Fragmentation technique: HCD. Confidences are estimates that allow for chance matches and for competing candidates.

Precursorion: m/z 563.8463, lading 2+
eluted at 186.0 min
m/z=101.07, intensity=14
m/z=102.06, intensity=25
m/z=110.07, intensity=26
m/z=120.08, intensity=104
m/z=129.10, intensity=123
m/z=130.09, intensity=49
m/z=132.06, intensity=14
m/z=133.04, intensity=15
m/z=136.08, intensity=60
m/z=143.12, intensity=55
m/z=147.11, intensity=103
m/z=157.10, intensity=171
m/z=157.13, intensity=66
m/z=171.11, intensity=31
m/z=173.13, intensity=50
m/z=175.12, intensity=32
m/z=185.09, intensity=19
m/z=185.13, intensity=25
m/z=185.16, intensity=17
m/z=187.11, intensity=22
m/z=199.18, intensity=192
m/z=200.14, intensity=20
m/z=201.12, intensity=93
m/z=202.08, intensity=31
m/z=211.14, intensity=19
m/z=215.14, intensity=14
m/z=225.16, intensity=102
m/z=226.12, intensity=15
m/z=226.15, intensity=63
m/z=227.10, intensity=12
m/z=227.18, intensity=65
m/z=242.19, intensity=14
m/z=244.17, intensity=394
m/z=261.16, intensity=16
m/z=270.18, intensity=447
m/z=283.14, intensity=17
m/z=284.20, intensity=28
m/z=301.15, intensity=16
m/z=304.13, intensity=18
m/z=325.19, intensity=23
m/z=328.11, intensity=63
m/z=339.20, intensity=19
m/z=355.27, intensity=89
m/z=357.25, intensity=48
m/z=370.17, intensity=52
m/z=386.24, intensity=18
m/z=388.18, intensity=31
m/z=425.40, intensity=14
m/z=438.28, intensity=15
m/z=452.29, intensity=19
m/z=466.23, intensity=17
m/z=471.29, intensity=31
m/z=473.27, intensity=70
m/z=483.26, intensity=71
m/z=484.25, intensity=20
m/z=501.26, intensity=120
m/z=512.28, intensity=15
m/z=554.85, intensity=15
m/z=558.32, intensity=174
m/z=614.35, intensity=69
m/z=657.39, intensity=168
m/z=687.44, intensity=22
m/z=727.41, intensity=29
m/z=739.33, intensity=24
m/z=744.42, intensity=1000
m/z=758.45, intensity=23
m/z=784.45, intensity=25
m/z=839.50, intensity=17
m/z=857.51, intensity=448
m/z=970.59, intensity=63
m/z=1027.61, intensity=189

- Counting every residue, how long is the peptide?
  A total of 11 residues.

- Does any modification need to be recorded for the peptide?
  No reportable modification.

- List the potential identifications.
  1) VGLISVSNLPK (prob. 99%)

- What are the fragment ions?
  a2+ (129.10), y1-NH3+ (130.09), int GL-CO (143.12), y1+ (147.11), b2+ (157.10), int GL (171.11), int IS-CO (173.13), int SV (187.11), int LI-CO (199.18), int IS (201.12), int SN (202.08), int LP (211.14), y2-H2O+ (226.15), int LI (227.18), a3+ (242.19), y2+ (244.17), b3+ (270.18), int VSN-H2O (283.14), int GLI (284.20), int VSN (301.15), int NLP (325.19), y3+ (357.25), int SVSN (388.18), b5-H2O+ (452.29), y4+ (471.29), y5+ (558.32), y6+ (657.39), y7+ (744.42), y8-H2O+ (839.50), y8+ (857.51), y9+ (970.59), y10+ (1027.61)

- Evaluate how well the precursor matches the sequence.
  m/z (calc) = 563.8452; error = +2.0 ppm.

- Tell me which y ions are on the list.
  y1, y2, y3, y4, y5, y6, y7, y8, y9 and y10.

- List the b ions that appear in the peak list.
  b2 and b3.

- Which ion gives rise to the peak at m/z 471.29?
  m/z 471.29 = y4+; the last 4 residues (NLPK), charge 1+.